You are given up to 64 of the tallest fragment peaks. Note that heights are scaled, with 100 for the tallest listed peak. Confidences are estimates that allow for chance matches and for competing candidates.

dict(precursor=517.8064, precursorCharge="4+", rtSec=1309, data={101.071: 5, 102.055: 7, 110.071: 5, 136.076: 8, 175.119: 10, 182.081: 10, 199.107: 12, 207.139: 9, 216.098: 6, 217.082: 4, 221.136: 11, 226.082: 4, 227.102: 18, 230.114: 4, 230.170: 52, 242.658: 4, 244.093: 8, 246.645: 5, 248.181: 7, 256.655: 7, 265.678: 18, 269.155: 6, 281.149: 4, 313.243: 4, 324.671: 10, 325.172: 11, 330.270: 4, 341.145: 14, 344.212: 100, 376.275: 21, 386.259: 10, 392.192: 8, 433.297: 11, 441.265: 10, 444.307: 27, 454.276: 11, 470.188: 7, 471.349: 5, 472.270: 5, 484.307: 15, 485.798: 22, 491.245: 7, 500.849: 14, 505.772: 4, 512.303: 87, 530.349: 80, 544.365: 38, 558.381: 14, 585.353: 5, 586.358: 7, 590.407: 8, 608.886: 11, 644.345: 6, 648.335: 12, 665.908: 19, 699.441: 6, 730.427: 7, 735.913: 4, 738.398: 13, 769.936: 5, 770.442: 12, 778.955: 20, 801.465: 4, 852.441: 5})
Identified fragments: 102.055 -> immonium E; 199.107 -> internal PE-CO; 216.098 -> internal EN-CO; 217.082 -> internal ES; 226.082 -> internal EN-H2O; 227.102 -> internal PE; 230.170 -> tag ion; 244.093 -> internal EN; 265.678 -> y3++; 341.145 -> internal PEN; 344.212 -> b1+; 376.275 -> y1+; 433.297 -> y2+; 441.265 -> b2+; 444.307 -> y4++; 470.188 -> internal PENE; 471.349 -> internal LK[TMT6plex]; 484.307 -> a3+; 500.849 -> y5++; 512.303 -> b3+; 530.349 -> y3+; 544.365 -> y6++; 558.381 -> internal SLK[TMT6plex]; 608.886 -> y7++; 665.908 -> y8++; 730.427 -> y9++; 738.398 -> b5+; 769.936 -> b10++; 770.442 -> y10-NH3++; 778.955 -> y10++; 852.441 -> b6+
Match: [TMT6plex]-NPAPENESLK[TMT6plex]PGK[TMT6plex] [99%]
Modifications: a TMT 6/10/11-plex tag on the N-terminus, a TMT 6/10/11-plex tag on K10 and a TMT 6/10/11-plex tag on K13
Elemental formula: C83[13C]12H157N20[15N]3O27
Precursor mass error: +1.5 ppm
Bonds covered: 12 of 12
Species: Oceanidesulfovibrio marinus
Order not shown by the fragments: none

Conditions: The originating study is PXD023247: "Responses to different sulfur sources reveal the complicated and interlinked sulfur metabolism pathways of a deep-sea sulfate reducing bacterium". This one is from Oceanidesulfovibrio marinus. Conditions of this sample: run type: fraction series; strain: CS1; material: cells. The sample was digested using trypsin. Peptides were fragmented with HCD and the spectra were recorded on Q Exactive Plus.